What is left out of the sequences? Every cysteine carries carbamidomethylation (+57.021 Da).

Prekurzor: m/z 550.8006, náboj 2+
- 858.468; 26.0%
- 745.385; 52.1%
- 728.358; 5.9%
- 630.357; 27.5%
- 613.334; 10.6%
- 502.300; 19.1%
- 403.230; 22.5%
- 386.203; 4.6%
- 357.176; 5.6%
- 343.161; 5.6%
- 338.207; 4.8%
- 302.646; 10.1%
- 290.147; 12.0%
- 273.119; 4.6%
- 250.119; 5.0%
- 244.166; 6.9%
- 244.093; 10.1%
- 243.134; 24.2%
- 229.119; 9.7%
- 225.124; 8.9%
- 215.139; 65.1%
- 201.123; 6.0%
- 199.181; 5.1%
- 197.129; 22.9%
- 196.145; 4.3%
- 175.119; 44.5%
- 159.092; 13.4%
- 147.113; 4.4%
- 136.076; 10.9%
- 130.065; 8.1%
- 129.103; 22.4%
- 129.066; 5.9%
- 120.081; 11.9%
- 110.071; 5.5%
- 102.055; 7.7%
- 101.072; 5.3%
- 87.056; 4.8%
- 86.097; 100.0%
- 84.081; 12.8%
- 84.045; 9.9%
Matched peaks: 175.119 (y1 +R) | 290.147 (y2 +D) | 403.230 (y3 +L) | 502.300 (y4 +V) | 630.357 (y5 +Q) | 745.385 (y6 +D) | 858.468 (y7 +I) | 243.134 (b2 +EL) | 273.119 (y2-NH3) | 386.203 (y3-NH3) | 613.334 (y5-NH3) | 728.358 (y6-NH3) | 225.124 (b2-H2O) | 338.207 (b3-H2O) | 102.055 (a1) | 215.139 (a2) | 201.123 (internal-ID-CO) | 229.119 (internal-ID) | 244.093 (internal-DQ) | 343.161 (internal-DQV) | 357.176 (internal-IDQ) | 84.045 (Imm-E-H2O) | 86.097 (Imm-L/I) | 101.072 (Imm-Q)
Matches:
* ELIDQVLDR | 99%
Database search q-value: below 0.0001
Taxon: Echinococcus multilocularis

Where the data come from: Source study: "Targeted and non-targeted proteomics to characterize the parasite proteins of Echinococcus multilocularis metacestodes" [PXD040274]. The material is from Echinococcus multilocularis. Experimental condition: material: metacestode vesicle tissue; method: nanoLC C18, Q Exactive, data-dependent label-free. The proteins underwent trypsin digestion. Fragmentation: HCD.